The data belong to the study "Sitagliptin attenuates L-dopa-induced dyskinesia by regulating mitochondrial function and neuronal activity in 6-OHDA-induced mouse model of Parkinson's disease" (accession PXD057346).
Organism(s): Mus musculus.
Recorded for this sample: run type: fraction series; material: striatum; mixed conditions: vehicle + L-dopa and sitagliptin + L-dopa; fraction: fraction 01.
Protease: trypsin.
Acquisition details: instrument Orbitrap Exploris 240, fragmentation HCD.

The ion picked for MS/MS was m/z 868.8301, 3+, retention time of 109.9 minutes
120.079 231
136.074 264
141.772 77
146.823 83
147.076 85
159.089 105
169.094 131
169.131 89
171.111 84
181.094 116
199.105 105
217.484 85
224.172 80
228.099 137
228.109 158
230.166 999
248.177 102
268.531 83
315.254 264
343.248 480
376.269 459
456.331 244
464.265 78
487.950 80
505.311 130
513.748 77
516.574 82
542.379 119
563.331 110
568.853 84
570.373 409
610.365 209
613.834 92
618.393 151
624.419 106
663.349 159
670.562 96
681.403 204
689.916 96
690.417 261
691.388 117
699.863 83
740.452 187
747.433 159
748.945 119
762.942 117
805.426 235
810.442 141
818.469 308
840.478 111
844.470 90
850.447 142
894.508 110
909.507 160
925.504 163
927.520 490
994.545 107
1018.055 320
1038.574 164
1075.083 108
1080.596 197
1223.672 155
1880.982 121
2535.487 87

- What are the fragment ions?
  376.269 → y1
505.311 → y2
618.393 → y3
747.433 → y4
818.469 → y5
1080.596 → y7
1018.055 → y13^2+
1075.083 → y14^2+
343.248 → b1
456.331 → b2
570.373 → b3
925.504 → b6
762.942 → b9^2+
844.470 → b10^2+
315.254 → a1
542.379 → a3
136.074 → imm Y
230.166 → whole tag

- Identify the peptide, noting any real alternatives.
  [+229.1629]-ILNPEEIEK[+229.1629]YVAEIEK[+229.1629] (99%)

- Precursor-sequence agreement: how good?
  With a calculated m/z of 868.8416, the error comes to -13.3 ppm.

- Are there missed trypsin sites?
  The number of missed sites is 1: after K9.

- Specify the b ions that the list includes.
  b1, b2, b3, b6, b9 and b10.

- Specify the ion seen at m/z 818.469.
  The ion y5 gives the peak at m/z 818.469; it corresponds to the last 5 residues (AEIEK), charge 1+.